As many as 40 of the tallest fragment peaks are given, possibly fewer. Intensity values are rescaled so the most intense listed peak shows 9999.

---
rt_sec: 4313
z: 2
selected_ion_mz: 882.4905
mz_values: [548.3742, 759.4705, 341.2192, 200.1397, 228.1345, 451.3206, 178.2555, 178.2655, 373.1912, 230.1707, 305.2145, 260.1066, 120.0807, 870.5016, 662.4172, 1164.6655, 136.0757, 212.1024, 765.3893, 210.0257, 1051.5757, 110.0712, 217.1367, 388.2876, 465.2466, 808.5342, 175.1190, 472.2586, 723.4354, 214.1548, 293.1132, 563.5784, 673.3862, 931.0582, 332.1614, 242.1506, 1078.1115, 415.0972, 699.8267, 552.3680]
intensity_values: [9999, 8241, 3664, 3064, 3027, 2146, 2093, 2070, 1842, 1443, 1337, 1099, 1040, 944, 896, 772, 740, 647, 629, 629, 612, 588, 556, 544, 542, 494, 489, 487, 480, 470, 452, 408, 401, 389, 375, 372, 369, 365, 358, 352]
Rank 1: NILMQLYEPNPK[TMTpro], probability 0.99
Formula: C74[13C]7H131N17[15N]2O22S | Precursor error: +3.0 ppm | Share of listed intensity explained: 74% | Cleavages seen: 9 of 11 | From protein: SPARC-like protein 1 (Sparcl1, P70663) | Protein positions: 519-530 | Species: Mus musculus | Stretches of unproven order: N1-I2, Y7-E8
Interpreted peaks: y1 at 451.3206, y2 at 548.3742, y3 at 662.4172, y4 at 759.4705, y6 at 1051.5757, y7 at 1164.6655, b2 at 228.1345, b3 at 341.2192, b4 at 472.2586, y5-H2O at 870.5016, a2 at 200.1397, PN internal at 212.1024, QL-CO internal at 214.1548, QL internal at 242.1506, MQ internal at 260.1066, YE internal at 293.1132, LMQ internal at 373.1912, Imm-Y at 136.0757, tag ion at 305.2145

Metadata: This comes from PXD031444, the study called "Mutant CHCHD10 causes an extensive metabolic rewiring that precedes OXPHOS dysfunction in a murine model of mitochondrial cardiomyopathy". The sample analysed here came from Mus musculus. Experimental condition: material: heart. The protein sample was treated with trypsin for digestion. Acquisition: HCD on Orbitrap Fusion Lumos.